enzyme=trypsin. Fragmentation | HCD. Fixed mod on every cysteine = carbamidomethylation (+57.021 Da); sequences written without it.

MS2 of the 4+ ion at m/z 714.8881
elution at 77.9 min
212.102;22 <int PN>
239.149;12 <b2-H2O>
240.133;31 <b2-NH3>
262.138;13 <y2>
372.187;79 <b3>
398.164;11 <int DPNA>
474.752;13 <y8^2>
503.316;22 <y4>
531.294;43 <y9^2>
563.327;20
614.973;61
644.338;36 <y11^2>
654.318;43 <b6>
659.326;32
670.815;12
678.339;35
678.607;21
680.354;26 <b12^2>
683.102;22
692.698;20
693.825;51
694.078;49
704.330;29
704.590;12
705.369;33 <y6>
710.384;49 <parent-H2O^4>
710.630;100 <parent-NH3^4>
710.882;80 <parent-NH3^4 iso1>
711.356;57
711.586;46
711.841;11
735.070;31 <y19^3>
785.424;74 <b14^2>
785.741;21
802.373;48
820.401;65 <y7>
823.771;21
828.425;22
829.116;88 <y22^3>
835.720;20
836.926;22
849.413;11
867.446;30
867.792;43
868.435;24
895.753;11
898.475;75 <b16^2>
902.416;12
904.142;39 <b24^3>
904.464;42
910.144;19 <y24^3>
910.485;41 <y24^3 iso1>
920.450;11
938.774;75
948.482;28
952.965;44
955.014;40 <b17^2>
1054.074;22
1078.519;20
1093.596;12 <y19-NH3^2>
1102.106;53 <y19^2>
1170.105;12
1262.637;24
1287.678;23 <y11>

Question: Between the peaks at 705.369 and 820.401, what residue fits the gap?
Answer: With a residue mass of 115.027, aspartate (D) matches the gap of 115.032.

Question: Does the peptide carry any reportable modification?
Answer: None to report.

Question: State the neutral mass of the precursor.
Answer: Result 2855.523 Da; calc: (m/z − 1.00728) × 4.

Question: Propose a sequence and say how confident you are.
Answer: KQDPNAPPQNRIPLPELKDSDKLDK, almost certain